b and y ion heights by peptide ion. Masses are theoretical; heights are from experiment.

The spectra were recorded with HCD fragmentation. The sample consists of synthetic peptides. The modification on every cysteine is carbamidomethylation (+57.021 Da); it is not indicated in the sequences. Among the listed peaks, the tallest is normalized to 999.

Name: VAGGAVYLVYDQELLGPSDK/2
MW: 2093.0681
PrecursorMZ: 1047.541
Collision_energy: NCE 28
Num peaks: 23
147.1128 38 y1
171.1128 58 b2
228.1343 64 b3
285.1557 190 b4
356.1928 797 b5
446.2245 237 y4
455.2613 373 b6
503.2460 861 y5
616.3301 278 y6
618.3246 318 b7
729.4141 156 y7
731.4086 412 b8
830.4771 234 b9
858.4567 122 y8
986.5153 159 y9
1101.5422 348 y10
1264.6056 999 y11
1363.6740 697 y12
1365.6685 167 b13
1476.7581 432 y13
1478.7526 125 b14
1639.8214 437 y14
1738.8898 117 y15

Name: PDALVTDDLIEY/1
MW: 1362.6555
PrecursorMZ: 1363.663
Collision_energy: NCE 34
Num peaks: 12
182.0812 4 y1
213.0870 223 b2
284.1241 999 b3
311.1237 7 y2
397.2082 840 b4
496.2766 301 b5
597.3243 66 b6
712.3512 98 b7
827.3781 265 b8
940.4622 63 b9
1053.5463 4 b10
1182.5889 3 b11

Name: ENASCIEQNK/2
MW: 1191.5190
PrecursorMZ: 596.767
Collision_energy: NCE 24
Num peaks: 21
147.1128 130 y1
244.0928 407 b2
261.1557 361 y2
315.1299 211 b3
389.2143 376 y3
396.1895 110 y6^2+
402.1619 71 b4
439.7055 229 y7^2+
475.2240 158 y8^2+
518.2569 997 y4
532.2455 79 y9^2+
562.1926 47 b5
631.3409 715 y5
675.2767 54 b6
791.3716 826 y6
804.3193 48 b7
878.4036 999 y7
932.3778 37 b8
949.4407 625 y8
1046.4208 25 b9
1063.4836 19 y9

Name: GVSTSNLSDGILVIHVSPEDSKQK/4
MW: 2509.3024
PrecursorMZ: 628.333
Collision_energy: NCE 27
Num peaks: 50
147.1128 61 y1
157.0972 340 b2
244.1292 131 b3
245.6528 47 y4^2+
275.1714 37 y2
303.1663 32 y5^2+
345.1768 70 b4
385.5315 14 y10^3+
403.2664 15 y3
416.2140 94 y7^2+
423.2262 28 y11^3+
456.2490 14 y12^3+
459.7300 16 y8^2+
490.2984 103 y4
493.9437 96 y13^3+
509.2642 14 y9^2+
531.6384 21 y14^3+
546.2518 37 b6
550.6456 28 y15^3+
577.7936 249 y10^2+
588.9879 47 y16^3+
605.3253 49 y5
617.9985 86 y17^3+
634.3357 286 y11^2+
655.6932 68 y18^3+
659.3359 54 b7
683.8699 386 y12^2+
693.7075 29 y19^3+
722.7182 92 y20^3+
734.3679 16 y6
740.4119 886 y13^2+
746.3679 29 b8
747.4016 25 b15^2+
756.4008 51 y21^3+
785.4114 77 y22^3+
796.9540 92 y14^2+
825.4647 470 y15^2+
831.4207 132 y7
861.3948 27 b9
882.9781 491 y16^2+
918.4527 184 y8
926.4942 999 y17^2+
983.0362 218 y18^2+
1017.5211 101 y9
1031.5004 16 b11
1040.0576 73 y19^2+
1083.5737 139 y20^2+
1154.5801 70 y10
1267.6641 31 y11
1366.7325 16 y12

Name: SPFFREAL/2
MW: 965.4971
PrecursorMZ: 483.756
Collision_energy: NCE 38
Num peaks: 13
132.1019 86 y1
185.0921 153 b2
203.1390 46 y2
332.1605 19 b3
382.6899 6 b6^2+
418.2085 4 b7^2+
440.2398 70 y7^2+
479.2289 3 b4
488.2827 119 y4
635.3511 623 y5
782.4196 999 y6
835.4097 8 b7
879.4723 69 y7

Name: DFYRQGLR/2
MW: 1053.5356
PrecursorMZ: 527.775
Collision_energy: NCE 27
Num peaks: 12
175.1190 144 y1
263.1026 41 b2
315.1957 7 y5^2+
345.2245 29 y3
396.7274 21 y6^2+
426.1660 5 b3
470.2616 999 y7^2+
473.2831 63 y4
582.2671 32 b4
710.3256 15 b5
767.3471 16 b6
880.4312 132 b7

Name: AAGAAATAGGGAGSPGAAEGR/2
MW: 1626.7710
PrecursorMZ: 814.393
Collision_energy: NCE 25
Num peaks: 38
175.1190 17 y1
200.1030 66 b3
232.1404 93 y2
271.1401 175 b4
342.1772 304 b5
361.1830 86 y3
413.2143 278 b6
432.2201 105 y4
503.2572 31 y5
514.2620 249 b7
522.2469 26 y13^2+
560.2787 22 y6
585.2991 209 b8
608.2892 14 y15^2+
642.3206 82 b9
643.8078 61 y16^2+
657.3315 582 y7
679.3264 74 y17^2+
699.3420 65 b10
714.8449 19 y18^2+
743.3557 58 y19^2+
744.3635 124 y8
756.3635 70 b11
801.3849 397 y9
827.4006 126 b12
872.4221 145 y10
884.4221 60 b13
929.4435 260 y11
971.4541 197 b14
986.4650 312 y12
1043.4865 999 y13
1114.5236 530 y14
1196.5654 28 b17
1215.5713 495 y15
1267.6025 31 b18
1286.6084 266 y16
1357.6455 87 y17
1396.6451 29 b19

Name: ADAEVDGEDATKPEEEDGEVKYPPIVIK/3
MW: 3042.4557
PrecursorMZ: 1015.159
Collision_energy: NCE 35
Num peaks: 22
147.1128 218 y1
187.0713 374 b2
258.1085 427 b3
260.1969 249 y2
359.2653 129 y3
387.1510 513 b4
486.2195 69 b5
569.4021 84 y5
601.2464 45 b6
666.4549 999 y6
829.5182 240 y7
921.4802 111 y16^2+
957.6132 105 y8
973.3745 42 b10
985.5277 56 y17^2+
1036.0515 70 y18^2+
1056.6815 57 y9
1071.5701 65 y19^2+
1202.5172 57 b12
1279.6290 58 y23^2+
1329.1632 50 y24^2+
1841.9531 61 y16

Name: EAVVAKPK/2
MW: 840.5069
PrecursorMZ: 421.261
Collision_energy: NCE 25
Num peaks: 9
147.1128 296 y1
201.0870 501 b2
244.1656 387 y2
300.1554 338 b3
321.2209 209 y6^2+
372.2605 191 y3
443.2976 846 y4
542.3661 999 y5
641.4344 539 y6

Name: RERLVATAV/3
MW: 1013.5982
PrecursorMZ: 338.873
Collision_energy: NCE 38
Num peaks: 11
118.0863 999 y1
189.1234 73 y2
221.6297 865 b3^2+
278.1717 390 b4^2+
286.1510 128 b2
327.7059 472 b5^2+
363.2245 332 b6^2+
413.7483 130 b7^2+
442.2521 59 b3
654.4045 151 b5
725.4417 60 b6

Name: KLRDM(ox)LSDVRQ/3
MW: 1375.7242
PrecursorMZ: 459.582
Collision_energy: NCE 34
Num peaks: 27
147.0764 99 y1
199.6473 8 b3^2+
201.6266 3 y3^2+
242.1863 6 b2
257.1608 71 b4^2+
259.1401 3 y4^2+
302.6561 20 y5^2+
303.1775 69 y2
330.6785 48 b5^2+
359.1981 6 y6^2+
387.2206 34 b6^2+
398.2874 11 b3
402.2459 999 y3
430.7366 25 b7^2+
432.7158 7 y7^2+
488.2500 68 b8^2+
513.3143 52 b4
517.2729 233 y4
537.7842 10 b9^2+
568.2798 87 y9^2+
604.3049 289 y5
624.8219 385 y10^2+
660.3497 15 b5
717.3890 38 y6
864.4244 11 y7
975.4928 2 b8
979.4513 4 y8